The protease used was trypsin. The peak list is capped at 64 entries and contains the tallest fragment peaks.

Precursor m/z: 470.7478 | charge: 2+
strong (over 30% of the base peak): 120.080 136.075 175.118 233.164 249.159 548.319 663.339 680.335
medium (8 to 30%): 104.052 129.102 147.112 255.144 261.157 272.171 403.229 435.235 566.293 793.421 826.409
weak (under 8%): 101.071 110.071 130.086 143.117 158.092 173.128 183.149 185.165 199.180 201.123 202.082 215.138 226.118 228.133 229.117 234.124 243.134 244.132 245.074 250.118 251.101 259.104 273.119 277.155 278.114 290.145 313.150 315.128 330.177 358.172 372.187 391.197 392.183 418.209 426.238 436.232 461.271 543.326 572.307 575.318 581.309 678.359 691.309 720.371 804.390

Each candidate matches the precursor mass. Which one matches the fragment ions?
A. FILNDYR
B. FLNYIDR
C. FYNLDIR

Pick B, FLNYIDR. Matched b and y ions: 4 for A, 7 for B and 3 for C.

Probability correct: 0.99
Matched peaks:
m/z 120.080: imm. F
m/z 136.075: imm. Y
m/z 158.092: y1-NH3
m/z 175.118: y1
m/z 201.123: ID-CO internal
m/z 228.133: LN internal
m/z 229.117: ID internal
m/z 233.164: a2
m/z 250.118: NY-CO internal
m/z 261.157: b2
m/z 273.119: y2-NH3
m/z 278.114: NY internal
m/z 290.145: y2
m/z 358.172: b3-NH3
m/z 391.197: LNY internal
m/z 403.229: y3
m/z 566.293: y4
m/z 680.335: y5
m/z 793.421: y6
Likely interfering peptide: LYDLYPR, charge 2, m/z 470.25; its peaks: y2 272.171, b2 277.155, b3 392.183, y3 435.235, y4 548.319, y6 826.409